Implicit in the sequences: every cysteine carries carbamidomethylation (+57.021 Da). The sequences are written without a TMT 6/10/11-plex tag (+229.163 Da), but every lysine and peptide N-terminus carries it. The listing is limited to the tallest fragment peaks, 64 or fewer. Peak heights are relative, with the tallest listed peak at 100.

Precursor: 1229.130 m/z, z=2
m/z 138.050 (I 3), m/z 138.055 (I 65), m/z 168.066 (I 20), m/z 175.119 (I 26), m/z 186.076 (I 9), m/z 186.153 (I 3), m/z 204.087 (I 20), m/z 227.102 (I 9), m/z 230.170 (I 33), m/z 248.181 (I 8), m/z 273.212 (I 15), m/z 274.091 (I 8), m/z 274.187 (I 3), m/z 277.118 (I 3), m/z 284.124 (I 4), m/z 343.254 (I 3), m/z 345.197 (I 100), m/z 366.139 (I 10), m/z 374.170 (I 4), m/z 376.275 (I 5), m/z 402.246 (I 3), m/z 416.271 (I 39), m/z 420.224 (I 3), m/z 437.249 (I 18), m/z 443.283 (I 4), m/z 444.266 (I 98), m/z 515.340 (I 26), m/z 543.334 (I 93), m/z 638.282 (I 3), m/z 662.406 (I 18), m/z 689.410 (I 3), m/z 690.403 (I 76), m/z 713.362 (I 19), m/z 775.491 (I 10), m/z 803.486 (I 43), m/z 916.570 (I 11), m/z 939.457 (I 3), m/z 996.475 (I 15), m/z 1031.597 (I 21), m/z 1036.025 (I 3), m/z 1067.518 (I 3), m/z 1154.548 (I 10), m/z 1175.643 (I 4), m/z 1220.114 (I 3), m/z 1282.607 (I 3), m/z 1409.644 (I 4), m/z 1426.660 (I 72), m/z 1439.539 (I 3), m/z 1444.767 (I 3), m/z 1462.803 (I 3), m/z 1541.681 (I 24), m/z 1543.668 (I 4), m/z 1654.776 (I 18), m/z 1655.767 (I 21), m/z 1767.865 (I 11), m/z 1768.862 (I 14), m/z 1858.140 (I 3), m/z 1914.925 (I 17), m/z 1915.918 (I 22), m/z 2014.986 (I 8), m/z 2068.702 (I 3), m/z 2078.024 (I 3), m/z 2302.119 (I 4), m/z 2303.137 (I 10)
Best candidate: DVVFLIDGSQSAGPEFQ[Deamidated]YVR
Assignment confidence: confident
Also possible: none
Modified residues: deamidation on Q17
Monoisotopic mass: 2456.2426 Da
Cleavages seen: 16 of 19
From protein: Collagen alpha-3(VI) chain (COL6A3, P12111)
Organism: Homo sapiens
Measured neutral mass: 2456.245 Da
Residues whose order the peaks leave open: G8-S9, P14-E15, F16-Q17
Annotated peaks:
345.20  b1
444.27  b2
543.33  b3
690.40  b4
1426.66  y13
803.49  b5
416.27  a2
230.17  intact tag
175.12  y1
515.34  a3
1541.68  y14
1915.92  y17 13C
1031.60  b7
1655.77  y15 13C
713.36  y5
437.25  y3
662.41  a4
1654.78  y15
1914.93  y17
996.48  y8
1768.86  y16 13C
916.57  b6
1767.87  y16
1154.55  y10
775.49  a5
227.10  internal PE
374.17  internal PEF
284.12  internal GPE
1409.64  y13-NH3
1175.64  b9
1282.61  y11
1067.52  y9
277.12  internal EF
274.19  y2
1220.11  prec-H2O^2+
420.22  y3-NH3
939.46  y7

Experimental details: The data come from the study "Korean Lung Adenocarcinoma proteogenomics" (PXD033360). Organism of origin: Homo sapiens. Recorded for this sample: material: lung tissue; clinical group: never-smoker lung adenocarcinoma without EGFR or ALK alteration; extract: tryptic peptides, high-pH reversed-phase fraction, global proteome; fraction: 11. Digestion protease: trypsin. The fragmentation method was HCD, and the measurements were made on Q Exactive.